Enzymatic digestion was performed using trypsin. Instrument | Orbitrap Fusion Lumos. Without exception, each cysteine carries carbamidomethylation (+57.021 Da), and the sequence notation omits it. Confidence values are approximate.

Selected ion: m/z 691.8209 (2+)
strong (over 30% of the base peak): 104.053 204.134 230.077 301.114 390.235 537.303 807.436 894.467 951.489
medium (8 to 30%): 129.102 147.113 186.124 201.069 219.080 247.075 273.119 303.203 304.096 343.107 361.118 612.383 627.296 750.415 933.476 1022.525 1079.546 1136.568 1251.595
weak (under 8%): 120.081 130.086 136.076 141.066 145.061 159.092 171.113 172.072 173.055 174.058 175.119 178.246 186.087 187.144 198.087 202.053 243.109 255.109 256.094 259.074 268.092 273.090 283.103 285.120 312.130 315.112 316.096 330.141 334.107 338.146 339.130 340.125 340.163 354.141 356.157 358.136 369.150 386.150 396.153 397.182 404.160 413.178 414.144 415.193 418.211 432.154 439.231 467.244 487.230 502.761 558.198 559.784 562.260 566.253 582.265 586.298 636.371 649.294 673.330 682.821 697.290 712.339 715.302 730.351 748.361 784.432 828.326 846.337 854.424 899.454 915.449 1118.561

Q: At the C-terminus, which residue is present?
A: It is lysine (K).

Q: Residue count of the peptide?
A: A total of 16 residues.

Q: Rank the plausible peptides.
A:
- MN(+0.98)GGAGSGGGVFSVGK	secure, 99%

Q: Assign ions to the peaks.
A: immonium M at 104.053, immonium F at 120.081, y1-18 at 129.102, y1-17 at 130.086, int GS at 145.061, y1 at 147.113, int GGG at 172.072, int N(+0.98)G at 173.055, int GGA at 186.087, y2-18 at 186.124, y2 at 204.134, a2 at 219.080, int N(+0.98)GG at 230.077, int GGAG at 243.109, b2 at 247.075, int GAGS at 273.119, int N(+0.98)GGA at 301.114, y3 at 303.203, b3 at 304.096, b4-18 at 343.107, b4 at 361.118, y4 at 390.235, a5 at 404.160, b5-18 at 414.144, b5 at 432.154, y11-18^2 at 467.244, y12-18^2 at 502.761, y5 at 537.303, b7-18 at 558.198, y14-18^2 at 559.784, y6 at 636.371, precursor-18^2 at 682.821, y8 at 750.415, y9 at 807.436, b11-18 at 828.326, b11 at 846.337, y10 at 894.467, y11-18 at 933.476, y11 at 951.489, y12 at 1022.525, y13 at 1079.546, y14-18 at 1118.561, y14 at 1136.568, y15 at 1251.595

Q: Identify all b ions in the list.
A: b2, b3, b4, b5 and b11.

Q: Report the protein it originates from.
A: ATP-dependent zinc metalloprotease FtsH (ftsH, A0A2G9IGA4), residues 161 to 176.

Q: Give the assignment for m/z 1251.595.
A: That peak, m/z 1251.595, is y15: the last 15 residues (NGGAGSGGGVFSVGK), charge 1+.

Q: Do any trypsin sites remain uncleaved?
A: None were missed.